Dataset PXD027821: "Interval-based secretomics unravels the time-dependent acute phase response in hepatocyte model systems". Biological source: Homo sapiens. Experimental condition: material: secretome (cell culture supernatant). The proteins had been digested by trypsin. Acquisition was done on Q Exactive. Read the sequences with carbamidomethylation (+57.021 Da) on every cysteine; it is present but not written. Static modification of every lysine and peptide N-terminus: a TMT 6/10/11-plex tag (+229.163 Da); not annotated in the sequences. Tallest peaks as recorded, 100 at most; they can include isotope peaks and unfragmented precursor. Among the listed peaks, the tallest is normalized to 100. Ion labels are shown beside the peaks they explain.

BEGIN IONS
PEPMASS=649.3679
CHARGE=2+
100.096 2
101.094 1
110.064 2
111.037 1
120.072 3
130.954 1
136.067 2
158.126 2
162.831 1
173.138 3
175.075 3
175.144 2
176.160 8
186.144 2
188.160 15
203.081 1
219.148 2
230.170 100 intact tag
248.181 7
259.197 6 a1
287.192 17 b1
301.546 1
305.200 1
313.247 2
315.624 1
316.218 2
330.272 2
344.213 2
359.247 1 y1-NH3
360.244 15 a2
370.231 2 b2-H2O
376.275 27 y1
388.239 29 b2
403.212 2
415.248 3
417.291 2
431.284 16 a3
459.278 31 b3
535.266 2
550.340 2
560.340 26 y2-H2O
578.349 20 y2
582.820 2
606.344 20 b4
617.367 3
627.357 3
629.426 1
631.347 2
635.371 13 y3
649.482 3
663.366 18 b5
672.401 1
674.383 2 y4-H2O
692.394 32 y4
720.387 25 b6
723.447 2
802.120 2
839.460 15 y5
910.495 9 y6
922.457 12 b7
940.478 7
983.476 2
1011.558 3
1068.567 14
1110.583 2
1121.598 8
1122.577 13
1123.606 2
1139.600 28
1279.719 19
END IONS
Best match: GTAFGGW[Oxidation]K - very likely
Calculated monoisotopic mass: 1296.7232 Da
Intensity explained: 69%
Backbone bonds with an ion: 7 of 7
Protein: Alcohol dehydrogenase class-3 (ADH5, P11766)
Residues: 316-323
Organism: Homo sapiens
Measured neutral mass: 1296.721 Da